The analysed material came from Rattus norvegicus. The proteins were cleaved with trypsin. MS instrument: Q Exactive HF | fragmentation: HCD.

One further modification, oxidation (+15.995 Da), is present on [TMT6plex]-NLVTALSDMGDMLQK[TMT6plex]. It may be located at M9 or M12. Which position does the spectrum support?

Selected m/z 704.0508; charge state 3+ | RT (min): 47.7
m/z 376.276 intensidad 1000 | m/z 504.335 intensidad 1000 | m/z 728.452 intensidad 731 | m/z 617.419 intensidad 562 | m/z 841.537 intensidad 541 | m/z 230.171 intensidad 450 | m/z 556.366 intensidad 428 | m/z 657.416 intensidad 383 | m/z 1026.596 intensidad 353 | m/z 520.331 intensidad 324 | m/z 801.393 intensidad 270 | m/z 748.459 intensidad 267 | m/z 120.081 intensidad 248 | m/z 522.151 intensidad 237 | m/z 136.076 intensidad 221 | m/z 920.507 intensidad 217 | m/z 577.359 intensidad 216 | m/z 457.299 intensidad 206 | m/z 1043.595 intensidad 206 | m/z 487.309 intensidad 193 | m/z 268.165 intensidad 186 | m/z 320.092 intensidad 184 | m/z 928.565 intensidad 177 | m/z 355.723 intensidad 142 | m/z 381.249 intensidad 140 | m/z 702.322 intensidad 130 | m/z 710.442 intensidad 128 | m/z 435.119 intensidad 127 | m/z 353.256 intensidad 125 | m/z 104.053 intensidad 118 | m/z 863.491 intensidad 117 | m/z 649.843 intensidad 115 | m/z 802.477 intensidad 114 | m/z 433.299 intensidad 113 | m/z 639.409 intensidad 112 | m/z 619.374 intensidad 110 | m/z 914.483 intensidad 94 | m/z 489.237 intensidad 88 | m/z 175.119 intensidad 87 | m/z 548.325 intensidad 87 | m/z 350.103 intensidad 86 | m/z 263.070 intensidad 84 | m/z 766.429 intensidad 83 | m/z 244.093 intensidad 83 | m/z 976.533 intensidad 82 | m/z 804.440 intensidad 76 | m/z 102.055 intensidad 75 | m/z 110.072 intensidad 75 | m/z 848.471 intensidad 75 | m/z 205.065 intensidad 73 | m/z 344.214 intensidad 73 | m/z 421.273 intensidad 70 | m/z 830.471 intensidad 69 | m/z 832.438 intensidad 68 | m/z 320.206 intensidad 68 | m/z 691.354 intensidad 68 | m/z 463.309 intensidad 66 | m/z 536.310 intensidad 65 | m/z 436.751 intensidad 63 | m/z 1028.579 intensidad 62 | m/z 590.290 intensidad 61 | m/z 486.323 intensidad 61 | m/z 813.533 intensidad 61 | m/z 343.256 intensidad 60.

Judged by y4 at 748.459, y5 at 863.491 and y6 at 920.507, the fit is to M9 and not to M12. The modification is placed on M9, which gives [TMT6plex]-NLVTALSDM[Oxidation]GDMLQK[TMT6plex].

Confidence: high, 99%
Peak identities: 104.05 (Imm-M), 205.07 (internal M[Oxidation]G), 230.17 (whole tag), 263.07 (internal DM[Oxidation]), 320.09 (internal DM[Oxidation]G), 344.21 (b1), 350.10 (internal SDM[Oxidation]), 376.28 (y1), 435.12 (internal DM[Oxidation]GD), 457.30 (b2), 486.32 (y2-H2O), 487.31 (y2-NH3), 504.34 (y2), 556.37 (b3), 617.42 (y3), 639.41 (b4-H2O), 657.42 (b4), 710.44 (b5-H2O), 728.45 (b5), 748.46 (y4), 841.54 (b6), 863.49 (y5), 920.51 (y6), 928.57 (b7), 1043.60 (b8)